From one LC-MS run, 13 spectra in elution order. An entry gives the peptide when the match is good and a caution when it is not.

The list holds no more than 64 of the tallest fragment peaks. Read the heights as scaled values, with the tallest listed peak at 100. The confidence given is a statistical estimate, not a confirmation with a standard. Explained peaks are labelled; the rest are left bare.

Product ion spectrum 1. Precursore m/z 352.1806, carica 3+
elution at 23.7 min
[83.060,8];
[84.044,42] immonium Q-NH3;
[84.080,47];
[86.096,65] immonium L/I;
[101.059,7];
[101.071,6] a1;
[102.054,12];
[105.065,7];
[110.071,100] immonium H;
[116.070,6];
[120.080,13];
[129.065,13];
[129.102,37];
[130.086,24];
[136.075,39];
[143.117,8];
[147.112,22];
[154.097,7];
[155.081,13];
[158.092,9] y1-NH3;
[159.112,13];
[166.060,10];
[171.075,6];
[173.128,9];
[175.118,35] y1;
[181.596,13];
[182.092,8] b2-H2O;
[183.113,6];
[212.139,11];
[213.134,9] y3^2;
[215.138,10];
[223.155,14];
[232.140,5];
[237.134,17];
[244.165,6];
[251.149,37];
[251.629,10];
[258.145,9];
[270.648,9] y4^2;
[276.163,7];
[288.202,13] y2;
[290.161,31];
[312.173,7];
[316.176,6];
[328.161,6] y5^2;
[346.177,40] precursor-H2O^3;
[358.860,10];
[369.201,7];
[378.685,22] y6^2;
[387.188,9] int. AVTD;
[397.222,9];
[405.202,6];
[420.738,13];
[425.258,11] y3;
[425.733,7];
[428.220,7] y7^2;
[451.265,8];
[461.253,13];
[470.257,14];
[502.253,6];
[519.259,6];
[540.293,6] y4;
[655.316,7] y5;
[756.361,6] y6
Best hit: QAVTDDHIR (prob. 99%)

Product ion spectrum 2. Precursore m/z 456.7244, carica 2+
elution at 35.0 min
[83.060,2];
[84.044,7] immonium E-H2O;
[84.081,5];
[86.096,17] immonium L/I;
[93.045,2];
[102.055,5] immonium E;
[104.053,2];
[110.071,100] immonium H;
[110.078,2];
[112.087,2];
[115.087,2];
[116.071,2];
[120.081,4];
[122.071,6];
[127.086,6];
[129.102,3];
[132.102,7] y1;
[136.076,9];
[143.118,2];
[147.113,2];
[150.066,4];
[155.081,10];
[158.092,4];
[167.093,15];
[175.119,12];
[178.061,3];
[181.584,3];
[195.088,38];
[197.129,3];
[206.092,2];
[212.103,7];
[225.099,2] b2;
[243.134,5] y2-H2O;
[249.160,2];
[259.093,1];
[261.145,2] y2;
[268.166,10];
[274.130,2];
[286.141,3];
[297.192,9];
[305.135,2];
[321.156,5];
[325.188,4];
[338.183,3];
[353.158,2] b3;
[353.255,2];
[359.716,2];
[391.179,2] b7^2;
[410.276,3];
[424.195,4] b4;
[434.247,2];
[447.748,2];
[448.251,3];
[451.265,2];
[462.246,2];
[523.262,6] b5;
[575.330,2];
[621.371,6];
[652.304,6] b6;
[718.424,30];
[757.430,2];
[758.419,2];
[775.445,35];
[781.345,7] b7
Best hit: HSQAVEEL (prob. 70%); alternatively another sequence or form (prob. 30%)

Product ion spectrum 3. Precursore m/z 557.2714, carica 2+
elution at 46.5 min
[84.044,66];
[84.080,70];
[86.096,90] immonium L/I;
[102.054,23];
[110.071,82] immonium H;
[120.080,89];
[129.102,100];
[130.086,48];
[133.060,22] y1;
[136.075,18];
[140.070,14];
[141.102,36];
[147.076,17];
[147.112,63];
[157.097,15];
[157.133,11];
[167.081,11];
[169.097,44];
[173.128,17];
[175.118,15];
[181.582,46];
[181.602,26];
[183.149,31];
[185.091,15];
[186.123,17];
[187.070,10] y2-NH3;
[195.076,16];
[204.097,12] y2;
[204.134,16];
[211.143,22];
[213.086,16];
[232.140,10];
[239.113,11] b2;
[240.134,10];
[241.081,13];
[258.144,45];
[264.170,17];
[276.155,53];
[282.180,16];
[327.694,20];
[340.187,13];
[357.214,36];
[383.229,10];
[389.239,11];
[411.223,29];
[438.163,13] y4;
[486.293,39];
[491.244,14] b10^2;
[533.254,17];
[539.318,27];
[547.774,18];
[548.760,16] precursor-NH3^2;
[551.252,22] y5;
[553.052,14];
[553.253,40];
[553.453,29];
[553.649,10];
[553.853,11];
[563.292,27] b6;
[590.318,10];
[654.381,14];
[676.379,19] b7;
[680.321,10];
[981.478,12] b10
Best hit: HTGPGILSM(ox)AN (prob. 45%); alternatively another sequence or form (prob. 55%)

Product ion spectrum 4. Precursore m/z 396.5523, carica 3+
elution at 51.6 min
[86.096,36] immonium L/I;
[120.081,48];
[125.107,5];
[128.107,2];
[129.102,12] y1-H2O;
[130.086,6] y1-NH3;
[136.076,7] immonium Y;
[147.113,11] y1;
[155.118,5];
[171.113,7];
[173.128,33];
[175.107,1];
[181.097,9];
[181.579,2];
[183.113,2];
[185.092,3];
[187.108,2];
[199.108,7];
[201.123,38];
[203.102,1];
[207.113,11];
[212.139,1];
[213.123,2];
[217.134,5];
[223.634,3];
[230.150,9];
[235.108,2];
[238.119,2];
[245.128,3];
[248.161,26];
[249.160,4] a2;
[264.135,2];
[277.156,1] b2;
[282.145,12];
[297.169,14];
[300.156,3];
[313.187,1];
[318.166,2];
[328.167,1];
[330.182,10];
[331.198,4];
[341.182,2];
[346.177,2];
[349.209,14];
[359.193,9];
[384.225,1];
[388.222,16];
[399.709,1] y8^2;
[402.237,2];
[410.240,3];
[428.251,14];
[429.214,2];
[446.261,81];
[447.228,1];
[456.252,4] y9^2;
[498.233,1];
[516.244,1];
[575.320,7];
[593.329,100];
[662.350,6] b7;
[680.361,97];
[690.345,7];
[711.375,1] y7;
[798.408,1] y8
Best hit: YLLSGAGEHLK (prob. 55%); alternatively another sequence or form (prob. 45%)

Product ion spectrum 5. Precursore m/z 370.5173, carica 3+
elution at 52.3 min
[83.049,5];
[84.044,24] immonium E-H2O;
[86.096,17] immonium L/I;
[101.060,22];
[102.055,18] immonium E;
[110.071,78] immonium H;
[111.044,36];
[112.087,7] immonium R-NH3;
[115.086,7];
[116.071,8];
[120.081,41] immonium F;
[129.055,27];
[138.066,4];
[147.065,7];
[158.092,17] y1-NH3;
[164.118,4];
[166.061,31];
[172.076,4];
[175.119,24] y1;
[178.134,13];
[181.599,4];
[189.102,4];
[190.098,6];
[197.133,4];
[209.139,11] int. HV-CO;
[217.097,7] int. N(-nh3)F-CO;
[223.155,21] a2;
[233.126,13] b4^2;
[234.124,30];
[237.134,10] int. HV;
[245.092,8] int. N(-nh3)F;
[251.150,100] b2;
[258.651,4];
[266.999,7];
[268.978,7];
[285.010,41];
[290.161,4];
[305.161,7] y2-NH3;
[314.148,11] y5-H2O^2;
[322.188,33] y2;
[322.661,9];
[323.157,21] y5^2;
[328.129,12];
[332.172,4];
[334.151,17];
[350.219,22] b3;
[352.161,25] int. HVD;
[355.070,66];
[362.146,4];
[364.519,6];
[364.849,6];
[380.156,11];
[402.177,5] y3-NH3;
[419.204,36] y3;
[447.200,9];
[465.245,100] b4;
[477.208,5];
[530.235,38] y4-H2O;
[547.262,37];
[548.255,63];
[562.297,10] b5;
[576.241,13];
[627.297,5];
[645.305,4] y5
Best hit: LHVDPEN(-nh3)FR (prob. 75%); alternatively another sequence or form (prob. 25%)

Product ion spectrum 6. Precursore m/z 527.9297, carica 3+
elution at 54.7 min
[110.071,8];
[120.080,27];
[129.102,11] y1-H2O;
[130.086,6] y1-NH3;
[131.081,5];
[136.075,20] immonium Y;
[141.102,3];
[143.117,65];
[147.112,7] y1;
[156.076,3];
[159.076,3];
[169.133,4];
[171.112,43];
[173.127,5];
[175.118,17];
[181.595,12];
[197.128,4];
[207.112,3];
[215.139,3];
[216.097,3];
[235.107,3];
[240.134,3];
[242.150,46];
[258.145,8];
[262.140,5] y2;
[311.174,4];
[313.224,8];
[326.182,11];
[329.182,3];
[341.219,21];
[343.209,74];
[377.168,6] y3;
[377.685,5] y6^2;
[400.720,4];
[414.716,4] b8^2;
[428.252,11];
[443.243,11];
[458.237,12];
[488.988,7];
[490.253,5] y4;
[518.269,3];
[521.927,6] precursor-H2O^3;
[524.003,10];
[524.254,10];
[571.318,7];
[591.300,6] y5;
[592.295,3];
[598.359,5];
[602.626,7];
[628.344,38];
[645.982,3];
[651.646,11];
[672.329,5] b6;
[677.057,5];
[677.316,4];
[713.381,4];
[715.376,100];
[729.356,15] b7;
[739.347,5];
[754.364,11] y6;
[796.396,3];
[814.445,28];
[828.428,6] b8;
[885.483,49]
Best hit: LRTEGDGVYTLN(deam)DK (prob. 90%)

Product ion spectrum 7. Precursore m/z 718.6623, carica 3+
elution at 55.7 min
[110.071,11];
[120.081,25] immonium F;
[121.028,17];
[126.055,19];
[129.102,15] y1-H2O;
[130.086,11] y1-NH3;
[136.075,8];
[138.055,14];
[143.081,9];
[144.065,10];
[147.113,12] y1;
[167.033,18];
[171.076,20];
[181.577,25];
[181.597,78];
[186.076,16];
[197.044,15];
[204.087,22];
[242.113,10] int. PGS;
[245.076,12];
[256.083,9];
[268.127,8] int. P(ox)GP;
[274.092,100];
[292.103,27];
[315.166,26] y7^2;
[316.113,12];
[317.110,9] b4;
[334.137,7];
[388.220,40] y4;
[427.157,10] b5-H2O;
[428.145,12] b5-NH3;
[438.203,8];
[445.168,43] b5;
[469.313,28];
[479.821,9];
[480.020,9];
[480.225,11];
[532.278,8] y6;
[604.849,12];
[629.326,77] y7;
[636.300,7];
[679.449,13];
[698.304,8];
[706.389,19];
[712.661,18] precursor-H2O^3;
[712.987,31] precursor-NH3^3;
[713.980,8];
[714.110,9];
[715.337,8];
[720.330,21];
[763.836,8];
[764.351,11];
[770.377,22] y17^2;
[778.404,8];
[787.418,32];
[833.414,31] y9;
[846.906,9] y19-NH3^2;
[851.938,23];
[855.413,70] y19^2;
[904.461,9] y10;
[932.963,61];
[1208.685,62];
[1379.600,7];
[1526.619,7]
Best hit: GSDGQP(ox)GPP(ox)GPP(ox)GTAGFPGSP(ox)GAK (prob. 30%); alternatively another sequence or form (prob. 70%)

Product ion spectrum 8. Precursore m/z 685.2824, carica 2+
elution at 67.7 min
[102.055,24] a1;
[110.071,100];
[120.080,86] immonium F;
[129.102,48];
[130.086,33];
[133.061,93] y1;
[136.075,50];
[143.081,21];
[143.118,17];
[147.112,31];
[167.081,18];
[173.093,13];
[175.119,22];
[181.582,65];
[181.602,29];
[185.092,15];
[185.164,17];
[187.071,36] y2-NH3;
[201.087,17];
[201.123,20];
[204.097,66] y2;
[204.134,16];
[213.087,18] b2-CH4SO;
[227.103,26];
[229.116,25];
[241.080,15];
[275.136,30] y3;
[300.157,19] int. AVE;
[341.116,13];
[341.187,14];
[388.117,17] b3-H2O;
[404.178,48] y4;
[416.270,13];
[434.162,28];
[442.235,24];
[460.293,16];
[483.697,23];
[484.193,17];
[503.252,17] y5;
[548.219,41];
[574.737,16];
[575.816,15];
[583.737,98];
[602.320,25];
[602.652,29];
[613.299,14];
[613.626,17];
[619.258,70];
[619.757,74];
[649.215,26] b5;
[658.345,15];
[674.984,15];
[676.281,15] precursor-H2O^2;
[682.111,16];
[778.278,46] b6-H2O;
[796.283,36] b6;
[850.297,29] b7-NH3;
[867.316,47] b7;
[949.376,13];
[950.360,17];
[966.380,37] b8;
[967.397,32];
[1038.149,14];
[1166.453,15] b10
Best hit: EM(ox)EENFAVEAAN (prob. 98%)

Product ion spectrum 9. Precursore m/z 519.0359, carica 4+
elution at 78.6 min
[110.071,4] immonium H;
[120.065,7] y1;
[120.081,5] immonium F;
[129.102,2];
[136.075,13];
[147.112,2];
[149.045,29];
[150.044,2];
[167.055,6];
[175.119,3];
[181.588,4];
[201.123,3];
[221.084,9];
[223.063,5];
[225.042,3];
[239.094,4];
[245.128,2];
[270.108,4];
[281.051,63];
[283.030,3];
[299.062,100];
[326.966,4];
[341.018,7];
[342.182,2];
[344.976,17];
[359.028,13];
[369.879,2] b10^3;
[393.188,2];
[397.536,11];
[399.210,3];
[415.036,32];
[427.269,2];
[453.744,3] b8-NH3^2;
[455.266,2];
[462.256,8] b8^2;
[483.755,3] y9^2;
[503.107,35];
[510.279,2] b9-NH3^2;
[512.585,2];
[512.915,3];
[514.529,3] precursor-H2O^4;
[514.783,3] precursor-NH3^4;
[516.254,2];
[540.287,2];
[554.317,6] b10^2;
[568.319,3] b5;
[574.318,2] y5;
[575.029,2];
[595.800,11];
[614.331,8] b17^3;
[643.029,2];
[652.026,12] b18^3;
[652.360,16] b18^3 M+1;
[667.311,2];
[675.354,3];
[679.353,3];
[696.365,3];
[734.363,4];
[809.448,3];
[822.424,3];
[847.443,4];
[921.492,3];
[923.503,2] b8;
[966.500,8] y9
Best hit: RKPADLQNLAPGTHPPFIT (prob. 75%); alternatively another sequence or form (prob. 25%)

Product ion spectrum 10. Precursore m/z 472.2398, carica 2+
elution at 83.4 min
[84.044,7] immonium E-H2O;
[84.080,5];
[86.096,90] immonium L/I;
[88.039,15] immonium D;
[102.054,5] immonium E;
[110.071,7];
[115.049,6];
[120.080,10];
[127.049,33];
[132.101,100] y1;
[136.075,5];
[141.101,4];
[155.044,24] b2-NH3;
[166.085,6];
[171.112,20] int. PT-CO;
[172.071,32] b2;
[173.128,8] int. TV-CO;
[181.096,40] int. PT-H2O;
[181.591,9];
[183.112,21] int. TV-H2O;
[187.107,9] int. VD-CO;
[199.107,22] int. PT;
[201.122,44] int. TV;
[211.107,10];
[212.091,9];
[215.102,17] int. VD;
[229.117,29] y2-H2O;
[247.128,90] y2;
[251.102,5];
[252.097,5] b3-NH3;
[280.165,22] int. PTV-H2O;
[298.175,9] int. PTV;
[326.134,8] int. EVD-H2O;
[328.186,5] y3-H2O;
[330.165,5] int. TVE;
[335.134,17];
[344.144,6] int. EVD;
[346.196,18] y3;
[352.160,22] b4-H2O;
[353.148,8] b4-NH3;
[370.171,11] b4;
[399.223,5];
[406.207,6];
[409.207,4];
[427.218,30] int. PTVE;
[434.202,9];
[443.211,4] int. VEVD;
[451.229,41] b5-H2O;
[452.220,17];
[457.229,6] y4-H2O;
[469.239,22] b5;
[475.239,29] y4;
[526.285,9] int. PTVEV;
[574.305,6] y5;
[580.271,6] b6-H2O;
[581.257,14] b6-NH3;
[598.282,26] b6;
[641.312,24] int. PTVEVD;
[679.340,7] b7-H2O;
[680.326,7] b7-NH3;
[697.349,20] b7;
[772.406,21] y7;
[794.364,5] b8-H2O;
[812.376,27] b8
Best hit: GNPTVEVDL (prob. 99%)

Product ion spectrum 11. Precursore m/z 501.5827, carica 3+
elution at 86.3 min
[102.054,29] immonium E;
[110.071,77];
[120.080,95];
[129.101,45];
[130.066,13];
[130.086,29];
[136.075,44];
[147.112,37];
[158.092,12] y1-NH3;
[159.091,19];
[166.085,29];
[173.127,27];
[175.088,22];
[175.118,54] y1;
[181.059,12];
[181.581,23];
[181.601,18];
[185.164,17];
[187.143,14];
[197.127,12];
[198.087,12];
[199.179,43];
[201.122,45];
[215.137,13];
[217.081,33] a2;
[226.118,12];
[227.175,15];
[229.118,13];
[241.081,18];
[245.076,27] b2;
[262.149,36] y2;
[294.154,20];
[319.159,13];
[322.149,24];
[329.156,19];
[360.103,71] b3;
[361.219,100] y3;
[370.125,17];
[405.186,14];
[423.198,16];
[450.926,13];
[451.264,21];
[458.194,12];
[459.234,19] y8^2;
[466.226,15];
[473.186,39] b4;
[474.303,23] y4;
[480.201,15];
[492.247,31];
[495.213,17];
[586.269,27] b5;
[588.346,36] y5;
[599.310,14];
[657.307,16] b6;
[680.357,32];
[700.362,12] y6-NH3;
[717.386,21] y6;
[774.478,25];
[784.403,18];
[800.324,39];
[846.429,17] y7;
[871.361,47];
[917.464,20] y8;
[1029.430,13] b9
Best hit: DEDIIAEENIVSR (prob. 99%)

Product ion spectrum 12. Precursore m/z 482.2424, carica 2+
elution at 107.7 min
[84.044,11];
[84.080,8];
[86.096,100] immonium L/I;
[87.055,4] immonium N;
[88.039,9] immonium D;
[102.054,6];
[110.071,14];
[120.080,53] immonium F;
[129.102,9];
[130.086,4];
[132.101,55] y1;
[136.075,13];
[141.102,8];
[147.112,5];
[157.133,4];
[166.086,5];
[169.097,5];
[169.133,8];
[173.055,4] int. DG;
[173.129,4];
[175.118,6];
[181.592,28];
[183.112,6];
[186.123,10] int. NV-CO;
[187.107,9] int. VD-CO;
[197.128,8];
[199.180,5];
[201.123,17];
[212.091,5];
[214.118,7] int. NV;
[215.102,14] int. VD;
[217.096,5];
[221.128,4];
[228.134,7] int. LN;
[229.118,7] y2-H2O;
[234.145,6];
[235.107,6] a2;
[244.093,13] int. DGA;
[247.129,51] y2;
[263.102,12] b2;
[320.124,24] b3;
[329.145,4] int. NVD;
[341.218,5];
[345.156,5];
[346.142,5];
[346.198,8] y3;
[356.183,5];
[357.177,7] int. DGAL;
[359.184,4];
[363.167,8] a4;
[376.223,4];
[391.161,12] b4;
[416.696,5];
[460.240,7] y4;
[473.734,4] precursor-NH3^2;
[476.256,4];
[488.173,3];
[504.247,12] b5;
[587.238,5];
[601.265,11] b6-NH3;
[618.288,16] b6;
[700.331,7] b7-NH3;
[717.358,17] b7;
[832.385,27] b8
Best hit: FDGALNVDL (prob. 99%)

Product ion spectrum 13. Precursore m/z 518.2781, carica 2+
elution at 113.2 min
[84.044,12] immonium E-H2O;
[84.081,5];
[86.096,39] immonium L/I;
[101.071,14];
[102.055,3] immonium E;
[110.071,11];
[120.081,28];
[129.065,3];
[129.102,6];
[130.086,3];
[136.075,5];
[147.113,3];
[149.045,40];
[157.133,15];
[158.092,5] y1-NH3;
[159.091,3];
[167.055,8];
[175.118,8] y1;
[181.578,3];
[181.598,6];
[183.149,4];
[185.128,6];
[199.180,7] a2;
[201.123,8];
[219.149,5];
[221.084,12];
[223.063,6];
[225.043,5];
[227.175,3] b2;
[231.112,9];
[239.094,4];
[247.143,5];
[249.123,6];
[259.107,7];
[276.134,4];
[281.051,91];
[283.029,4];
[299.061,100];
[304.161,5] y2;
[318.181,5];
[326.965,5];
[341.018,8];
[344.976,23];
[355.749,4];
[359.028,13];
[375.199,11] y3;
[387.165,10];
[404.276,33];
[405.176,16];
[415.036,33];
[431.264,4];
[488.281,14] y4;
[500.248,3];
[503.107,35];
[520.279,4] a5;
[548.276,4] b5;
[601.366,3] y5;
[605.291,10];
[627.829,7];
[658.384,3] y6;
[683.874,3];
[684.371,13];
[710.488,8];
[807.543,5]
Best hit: LLC(triox)GLLAER (prob. 40%); alternatively another sequence or form (prob. 60%)

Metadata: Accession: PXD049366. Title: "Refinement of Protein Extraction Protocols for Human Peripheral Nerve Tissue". Origin (species): Homo sapiens. Experimental condition: material: sural nerve tissue, fresh frozen; extract: RIPA buffer then 8 M urea, Bullet Blender; dose: 4700 µg tissue. The digest was prepared with trypsin. Peptides were fragmented with HCD and the spectra were recorded on Orbitrap Eclipse.